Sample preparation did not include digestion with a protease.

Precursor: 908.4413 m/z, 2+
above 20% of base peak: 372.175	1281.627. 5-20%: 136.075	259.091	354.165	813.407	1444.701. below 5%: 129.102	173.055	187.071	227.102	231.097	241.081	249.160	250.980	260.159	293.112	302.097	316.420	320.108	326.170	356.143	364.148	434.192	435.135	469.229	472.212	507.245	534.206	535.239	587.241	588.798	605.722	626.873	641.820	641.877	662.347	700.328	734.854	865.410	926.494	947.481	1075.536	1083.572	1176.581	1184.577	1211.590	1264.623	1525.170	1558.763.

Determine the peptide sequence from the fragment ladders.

With m/z 908.4413 and charge 2+, the precursor has a neutral mass of 1814.868 Da.

y series read C-terminus first; origin at water plus a proton (19.018):
y ion 472.212: +453.194 = a gap (residues unknown)
y ion 587.241: +115.029 = D
y ion 700.328: +113.087 = L/I
y ion 813.407: +113.079 = L/I
y ion 926.494: +113.087 = L/I
y ion 1184.577: +258.083 = maybe E + E
y ion 1281.627: +97.050 = P
y ion 1444.701: +163.074 = Y
Going from the last y ion to the whole peptide (MH+): 371.17 = a gap (residues unknown)

b series, reading in from the N-terminus, initial value a proton (1.007):
b2 259.091: +258.084 = maybe E + E
b3 372.175: +113.084 = L/I
b4 535.239: +163.064 = Y

These steps get as far as [258.084]LYP[258.083]LLLD[453.194], leaving the gaps open. I and L are not distinguished.

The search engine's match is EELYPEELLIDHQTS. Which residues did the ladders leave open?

258.084: EE, 258.085 by calculation
258.083: EE, 258.085 by calculation
453.194: HQTS, 453.197 by calculation
The whole peptide comes to 1814.857 Da, against 1814.868 measured.

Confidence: firm, 99%
Ion assignments: 1281.627 = y11 | 372.175 = b3 | 259.091 = b2 | 1444.701 = y12 | 136.075 = imm Y | 354.165 = b3-H2O | 813.407 = y7 | 587.241 = y5 | 1184.577 = y10 | 926.494 = y8 | 231.097 = a2 | 700.328 = y6 | 469.229 = internal-PEEL | 507.245 = a4 | 535.239 = b4 | 472.212 = y4 | 356.143 = internal-PEE | 241.081 = b2-H2O | 227.102 = internal-PE